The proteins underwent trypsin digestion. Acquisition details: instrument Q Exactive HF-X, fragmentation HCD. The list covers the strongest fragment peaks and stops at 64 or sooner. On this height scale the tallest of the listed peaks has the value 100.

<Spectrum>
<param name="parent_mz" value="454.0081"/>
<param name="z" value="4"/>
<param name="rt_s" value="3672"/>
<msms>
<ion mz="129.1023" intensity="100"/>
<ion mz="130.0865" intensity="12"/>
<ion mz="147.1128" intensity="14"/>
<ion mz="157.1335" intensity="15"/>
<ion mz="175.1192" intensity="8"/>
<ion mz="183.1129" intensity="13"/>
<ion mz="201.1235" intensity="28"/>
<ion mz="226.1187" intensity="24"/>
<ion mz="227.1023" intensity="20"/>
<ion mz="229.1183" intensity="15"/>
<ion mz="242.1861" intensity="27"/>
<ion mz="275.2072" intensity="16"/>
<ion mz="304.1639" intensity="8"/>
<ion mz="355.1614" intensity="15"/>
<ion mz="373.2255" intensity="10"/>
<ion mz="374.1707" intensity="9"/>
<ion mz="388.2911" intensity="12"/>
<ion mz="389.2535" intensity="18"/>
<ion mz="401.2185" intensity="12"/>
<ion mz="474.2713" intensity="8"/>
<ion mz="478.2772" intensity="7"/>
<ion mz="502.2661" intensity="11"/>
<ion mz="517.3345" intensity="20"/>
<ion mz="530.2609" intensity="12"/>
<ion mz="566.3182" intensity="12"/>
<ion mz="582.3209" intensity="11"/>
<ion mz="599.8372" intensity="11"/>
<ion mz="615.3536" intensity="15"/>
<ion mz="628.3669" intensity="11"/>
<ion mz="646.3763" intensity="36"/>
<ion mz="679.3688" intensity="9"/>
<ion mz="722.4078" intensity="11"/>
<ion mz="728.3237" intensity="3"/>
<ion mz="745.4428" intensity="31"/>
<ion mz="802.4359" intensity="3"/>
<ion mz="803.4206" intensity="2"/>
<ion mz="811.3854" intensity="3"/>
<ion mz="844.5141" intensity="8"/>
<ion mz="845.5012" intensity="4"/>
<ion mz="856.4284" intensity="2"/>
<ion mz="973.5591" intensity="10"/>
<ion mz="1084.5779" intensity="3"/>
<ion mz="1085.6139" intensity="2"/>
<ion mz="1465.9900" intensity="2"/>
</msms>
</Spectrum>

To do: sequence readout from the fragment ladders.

The precursor m/z of 454.0081 at charge 4+ translates to a neutral mass of 1812.003 Da.

y fragments, read from the C-terminus, starting with one water and one proton (19.018):
y1 147.1128: +128.0950 = K
y2 275.2072: +128.0944 = K
y3 388.2911: +113.0839 = L/I
y4 517.3345: +129.0434 = E
y5 646.3763: +129.0418 = E
y6 745.4428: +99.0665 = V
y7 844.5141: +99.0713 = V
y8 973.5591: +129.0450 = E
Beyond the last y ion, up to the whole peptide (MH+): 839.45 = an unresolved gap

b series, reading in from the N-terminus, initial value a proton (1.007):
b2 242.1861: +241.1788 = a gap (could be K + L/I, in either order)
b3 389.2535: +147.0674 = F
b5 615.3536: +226.1001 = a gap (could be E + P, in either order)

Across the two ladders, b 615.3536 to the complement of y 973.5591: 225.11 = a gap (could be P + Q, in either order)

Result: <gap 241.1788>F<gap 226.1001><gap 225.11>EVVEELKK, incomplete where a mass is shown. I and L are not distinguished.

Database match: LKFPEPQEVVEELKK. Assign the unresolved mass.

Gap 241.1788 -> LK (241.179)
Gap 226.1001 -> PE (226.095)
Gap 225.11 -> PQ (225.111)
Calculated mass 1812.003 Da; observed 1812.003 Da.

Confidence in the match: 0.99
Peak labels: 129.1023 y1-H2O, 646.3763 y5, 745.4428 y6, 201.1235 int. EV-CO, 242.1861 b2, 226.1187 int. PQ, 227.1023 int. PE, 517.3345 y4, 389.2535 b3, 275.2072 y2, 355.1614 int. EPQ, 229.1183 int. EV, 615.3536 b5, 147.1128 y1, 130.0865 y1-NH3, 388.2911 y3, 628.3669 y5-H2O, 599.8372 y10^2+, 502.2661 int. KFPE, 973.5591 y8, 373.2255 y6^2+, 374.1707 int. FPE, 844.5141 y7, 478.2772 y8-H2O^2+, 1084.5779 y9-NH3